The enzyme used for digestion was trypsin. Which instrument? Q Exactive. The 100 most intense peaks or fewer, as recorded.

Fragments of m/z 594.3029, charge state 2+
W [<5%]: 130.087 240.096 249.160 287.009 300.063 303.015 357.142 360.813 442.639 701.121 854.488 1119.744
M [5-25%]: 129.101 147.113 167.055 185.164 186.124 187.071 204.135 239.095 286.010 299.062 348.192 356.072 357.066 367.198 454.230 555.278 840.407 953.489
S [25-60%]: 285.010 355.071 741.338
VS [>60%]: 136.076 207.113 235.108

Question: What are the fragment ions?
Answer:
  147.11 y1
  204.14 y2
  367.20 y3
  454.23 y4
  555.28 y5
  741.34 y7
  840.41 y8
  953.49 y9
  235.11 b2
  348.19 b3
  129.10 y1-H2O
  130.09 y1-NH3
  186.12 y2-H2O
  207.11 a2
  187.07 internal-GE
  136.08 imm Y

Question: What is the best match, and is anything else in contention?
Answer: AYLVGETSYGK
ID confidence: 99%

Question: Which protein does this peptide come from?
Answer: C-terminal processing peptidase (HMPREF9195_00595, A0AA87NSE1, Treponema medium), residues 323 to 333.

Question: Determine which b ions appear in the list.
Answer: b2 and b3.

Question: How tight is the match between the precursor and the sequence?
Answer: Error in ppm: +3.6 (calculated m/z 594.3008).